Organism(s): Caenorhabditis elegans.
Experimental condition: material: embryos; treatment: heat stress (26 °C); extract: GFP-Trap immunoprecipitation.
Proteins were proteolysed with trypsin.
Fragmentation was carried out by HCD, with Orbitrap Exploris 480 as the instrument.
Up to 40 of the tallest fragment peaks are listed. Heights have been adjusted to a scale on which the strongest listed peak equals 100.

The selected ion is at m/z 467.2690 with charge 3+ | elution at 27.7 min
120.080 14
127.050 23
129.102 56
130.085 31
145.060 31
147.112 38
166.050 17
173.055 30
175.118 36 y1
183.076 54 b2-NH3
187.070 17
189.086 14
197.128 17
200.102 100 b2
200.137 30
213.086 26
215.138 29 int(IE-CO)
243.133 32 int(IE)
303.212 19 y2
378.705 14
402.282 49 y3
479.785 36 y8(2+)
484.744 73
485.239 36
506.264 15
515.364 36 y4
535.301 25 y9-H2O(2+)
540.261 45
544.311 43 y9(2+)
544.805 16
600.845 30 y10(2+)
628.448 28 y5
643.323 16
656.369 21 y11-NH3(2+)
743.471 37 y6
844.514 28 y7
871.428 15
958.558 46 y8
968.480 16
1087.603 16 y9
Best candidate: AQIENTDLIVKR (confidence 0.99)
Elemental formula: C60H106N18O20
Error: +1.5 ppm
Backbone bonds with an ion: 10 of 11
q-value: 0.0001
Organism: Caenorhabditis elegans